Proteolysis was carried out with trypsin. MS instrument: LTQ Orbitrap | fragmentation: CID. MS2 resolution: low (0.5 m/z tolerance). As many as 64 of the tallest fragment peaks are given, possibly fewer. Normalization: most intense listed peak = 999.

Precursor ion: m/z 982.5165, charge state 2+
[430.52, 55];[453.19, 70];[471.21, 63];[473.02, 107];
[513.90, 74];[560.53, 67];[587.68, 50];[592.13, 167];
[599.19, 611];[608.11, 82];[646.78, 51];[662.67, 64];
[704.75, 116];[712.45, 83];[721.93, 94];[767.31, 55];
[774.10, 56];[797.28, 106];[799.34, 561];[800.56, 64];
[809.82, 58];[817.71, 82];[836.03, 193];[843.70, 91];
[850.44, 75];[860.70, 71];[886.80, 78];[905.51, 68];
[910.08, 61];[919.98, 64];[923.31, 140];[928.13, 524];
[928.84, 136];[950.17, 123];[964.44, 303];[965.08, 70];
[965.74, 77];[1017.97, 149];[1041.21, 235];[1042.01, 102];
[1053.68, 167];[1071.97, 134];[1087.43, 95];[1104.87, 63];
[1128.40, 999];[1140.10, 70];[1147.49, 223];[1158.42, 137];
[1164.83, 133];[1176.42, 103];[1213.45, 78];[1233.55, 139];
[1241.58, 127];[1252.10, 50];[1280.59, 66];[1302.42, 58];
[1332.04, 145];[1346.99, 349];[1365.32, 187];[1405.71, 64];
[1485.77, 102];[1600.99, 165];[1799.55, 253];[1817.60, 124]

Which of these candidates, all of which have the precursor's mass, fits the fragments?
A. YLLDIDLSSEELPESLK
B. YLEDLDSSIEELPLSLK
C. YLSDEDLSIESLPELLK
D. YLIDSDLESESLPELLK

Select C (YLSDEDLSIESLPELLK).

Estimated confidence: 99%
Fragment annotation: [(599.19, "y5"), (608.11, "b5"), (712.45, "y6"), (799.34, "y7"), (836.03, "b7"), (923.31, "b8"), (928.13, "y8"), (1041.21, "y9"), (1042.01, "y9 iso1"), (1128.40, "y10"), (1147.49, "b10-H2O"), (1241.58, "y11"), (1365.32, "b12"), (1485.77, "y13"), (1799.55, "b16-H2O"), (1817.60, "b16")]